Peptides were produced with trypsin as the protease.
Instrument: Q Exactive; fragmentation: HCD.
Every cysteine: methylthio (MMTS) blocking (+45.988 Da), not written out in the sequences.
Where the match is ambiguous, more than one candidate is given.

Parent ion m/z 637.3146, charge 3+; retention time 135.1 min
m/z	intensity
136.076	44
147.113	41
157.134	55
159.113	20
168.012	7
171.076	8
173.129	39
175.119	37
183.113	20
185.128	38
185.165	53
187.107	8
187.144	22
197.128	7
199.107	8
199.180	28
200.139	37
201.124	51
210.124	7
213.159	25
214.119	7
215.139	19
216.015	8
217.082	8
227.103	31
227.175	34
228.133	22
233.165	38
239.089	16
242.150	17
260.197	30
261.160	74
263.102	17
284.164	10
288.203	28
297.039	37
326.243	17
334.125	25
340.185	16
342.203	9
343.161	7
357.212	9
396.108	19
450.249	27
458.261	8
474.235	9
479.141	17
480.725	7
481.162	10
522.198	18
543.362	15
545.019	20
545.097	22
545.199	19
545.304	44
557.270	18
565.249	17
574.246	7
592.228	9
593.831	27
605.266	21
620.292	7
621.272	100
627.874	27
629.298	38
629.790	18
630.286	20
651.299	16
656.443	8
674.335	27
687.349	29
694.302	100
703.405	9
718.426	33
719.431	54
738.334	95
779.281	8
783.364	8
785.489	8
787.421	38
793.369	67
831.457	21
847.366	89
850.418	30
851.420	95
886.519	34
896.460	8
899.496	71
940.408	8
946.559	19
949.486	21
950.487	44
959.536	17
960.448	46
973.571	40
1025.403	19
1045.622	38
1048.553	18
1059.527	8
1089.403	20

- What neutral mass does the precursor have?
  The expression (m/z − 1.00728) × 3 evaluates to 1908.922 Da.

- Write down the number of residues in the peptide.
  17 residues in total.

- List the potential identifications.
  M[+15.9949]PGGYVPEIVISEM[+15.9949]DIK
Confidence in the match: confident

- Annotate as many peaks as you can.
  621.272 [b6]; 738.334 [y6]; 851.420 [y7]; 847.366 [b8]; 960.448 [b9]; 136.076 [immonium Y]; 950.487 [y8]; 147.113 [y1]; 787.421 [y7-64]; 260.197 [y2]; 674.335 [y6-64]; 522.198 [b5]; 557.270 [b6-64]; 479.141 [internal SEM[+15.9949]D]; 326.243 [internal IVI]; 651.299 [y5]; 340.185 [internal PEI]; 357.212 [y3-18]; 342.203 [internal EIV]; 474.235 [internal PGGYV]; 1059.527 [b10]; 458.261 [y4-64]; 783.364 [b8-64]

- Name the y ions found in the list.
  y1, y2, y5, y6, y7 and y8.

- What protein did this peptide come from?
  UDP-N-acetylglucosamine transferase subunit ALG13 (ALG13, Q9NP73), residues 568 to 584.